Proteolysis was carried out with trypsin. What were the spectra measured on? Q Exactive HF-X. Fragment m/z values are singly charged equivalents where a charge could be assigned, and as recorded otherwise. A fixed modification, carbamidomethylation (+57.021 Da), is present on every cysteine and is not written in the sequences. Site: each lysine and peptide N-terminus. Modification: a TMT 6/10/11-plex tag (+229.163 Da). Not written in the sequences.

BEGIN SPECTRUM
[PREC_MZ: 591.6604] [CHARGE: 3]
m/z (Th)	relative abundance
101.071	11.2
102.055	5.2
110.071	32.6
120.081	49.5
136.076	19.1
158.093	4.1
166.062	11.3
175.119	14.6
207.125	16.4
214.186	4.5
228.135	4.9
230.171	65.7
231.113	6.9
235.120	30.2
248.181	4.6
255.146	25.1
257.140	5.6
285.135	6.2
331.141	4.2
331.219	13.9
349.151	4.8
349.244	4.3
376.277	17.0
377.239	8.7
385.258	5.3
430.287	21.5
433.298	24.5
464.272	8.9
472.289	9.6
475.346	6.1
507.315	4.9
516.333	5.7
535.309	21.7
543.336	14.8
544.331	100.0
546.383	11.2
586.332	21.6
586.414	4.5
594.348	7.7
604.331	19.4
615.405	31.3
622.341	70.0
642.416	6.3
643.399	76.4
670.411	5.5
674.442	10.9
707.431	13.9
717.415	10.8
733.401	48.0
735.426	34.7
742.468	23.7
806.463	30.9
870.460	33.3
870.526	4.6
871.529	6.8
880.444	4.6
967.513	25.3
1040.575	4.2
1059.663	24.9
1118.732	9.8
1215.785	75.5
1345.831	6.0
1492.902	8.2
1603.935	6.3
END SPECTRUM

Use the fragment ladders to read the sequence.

The neutral mass is 1771.959 Da for the 3+ precursor at m/z 591.6604.

Stepping through the y ions from the C-terminus, beginning from water plus a proton (19.018):
y1 175.119: +156.101 = R
y3 385.258: +210.139 = tentatively L/I + P, order unknown
y4 472.289: +87.031 = S
y5 586.332: +114.043 = N
y6 733.401: +147.069 = F
y7 870.460: +137.059 = H
y8 967.513: +97.053 = P
How far from the last y ion to MH+? 805.45 = an unassigned stretch

b ions in order from the N-terminus, measured from a proton (1.007):
b1 377.239: +376.232 = F with the terminal +229.16
b2 464.272: +87.033 = S
b3 535.309: +71.037 = A
b4 622.341: +87.032 = S
b5 735.426: +113.085 = L/I
b6 806.463: +71.037 = A
b8 1040.575: +234.112 = tentatively A + Y, or F + S, or H + P, order unknown

Partial sequence: FSASLAPHFNS<210.139>R. Leu and Ile weigh the same, so both are written L.

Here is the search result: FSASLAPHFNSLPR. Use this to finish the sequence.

210.139 = LP (calculated 210.137)
The peptide's calculated mass is 1771.957 Da.

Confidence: 99%
Matched peaks: 175.119 [y1], 385.258 [y3], 472.289 [y4], 586.332 [y5], 733.401 [y6], 870.460 [y7], 967.513 [y8], 377.239 [b1], 464.272 [b2], 535.309 [b3], 622.341 [b4], 735.426 [b5], 806.463 [b6], 1040.575 [b8], 158.093 [y1-NH3], 255.146 [y2-NH3], 228.135 [y4-NH3^2], 604.331 [b4-H2O], 717.415 [b5-H2O], 349.244 [a1], 507.315 [a3], 594.348 [a4], 707.431 [a5], 207.125 [int PH-CO], 235.120 [int PH], 257.140 [int HF-CO], 285.135 [int HF], 331.141 [int FNS-H2O], 349.151 [int FNS], 110.071 [immonium H], 120.081 [immonium F], 230.171 [whole tag]